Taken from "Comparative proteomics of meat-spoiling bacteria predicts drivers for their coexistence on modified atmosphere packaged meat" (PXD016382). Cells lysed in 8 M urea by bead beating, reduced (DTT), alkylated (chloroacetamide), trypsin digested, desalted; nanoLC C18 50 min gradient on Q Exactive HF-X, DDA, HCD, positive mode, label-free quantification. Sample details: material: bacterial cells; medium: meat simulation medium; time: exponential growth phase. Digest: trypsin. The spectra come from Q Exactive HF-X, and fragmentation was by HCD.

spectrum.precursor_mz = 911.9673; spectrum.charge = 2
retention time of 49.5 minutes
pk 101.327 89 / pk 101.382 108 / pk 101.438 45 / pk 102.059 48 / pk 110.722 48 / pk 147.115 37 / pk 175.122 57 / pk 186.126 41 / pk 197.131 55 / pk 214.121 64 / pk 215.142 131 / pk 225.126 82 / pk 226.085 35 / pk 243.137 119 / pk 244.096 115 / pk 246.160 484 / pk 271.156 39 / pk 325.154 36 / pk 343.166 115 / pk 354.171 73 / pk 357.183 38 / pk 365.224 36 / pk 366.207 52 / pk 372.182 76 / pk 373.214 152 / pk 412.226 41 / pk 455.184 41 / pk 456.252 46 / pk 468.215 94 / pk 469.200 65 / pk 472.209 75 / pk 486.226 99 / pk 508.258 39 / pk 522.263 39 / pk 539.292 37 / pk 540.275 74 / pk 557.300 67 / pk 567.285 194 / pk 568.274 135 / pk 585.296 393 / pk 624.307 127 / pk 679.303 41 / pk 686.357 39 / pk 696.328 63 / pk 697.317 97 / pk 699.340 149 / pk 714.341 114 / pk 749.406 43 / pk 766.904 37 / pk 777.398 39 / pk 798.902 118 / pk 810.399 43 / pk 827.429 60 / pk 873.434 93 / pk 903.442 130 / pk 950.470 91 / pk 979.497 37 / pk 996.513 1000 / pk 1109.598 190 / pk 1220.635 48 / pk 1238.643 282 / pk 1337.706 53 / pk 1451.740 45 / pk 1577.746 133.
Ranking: {"ELENVEIPTVNPDPEK": "99%"}
Formula: C79H127N19O30; Calculated mass: 1821.8996 Da; Intensity explained: 68%
Fragment ions:
147.115 → y1
186.126 → internal NV-CO
214.121 → internal NV
215.142 → a2
225.126 → b2-H2O
226.085 → internal EN-H2O
243.137 → b2
244.096 → internal EN
325.154 → internal ENV-H2O
343.166 → internal ENV
354.171 → b3-H2O
357.183 → internal LEN
372.182 → b3
373.214 → y3
412.226 → internal PTVN
456.252 → internal LENV
468.215 → b4-H2O
469.200 → b4-NH3
472.209 → internal ENVE
486.226 → b4
557.300 → a5
567.285 → b5-H2O
568.274 → b5-NH3
585.296 → b5
624.307 → internal PTVNPD
696.328 → b6-H2O
697.317 → b6-NH3
699.340 → y6
714.341 → b6
810.399 → b7-NH3
827.429 → b7
996.513 → y9
1109.598 → y10
1220.635 → b11-H2O
1238.643 → b11
1337.706 → y12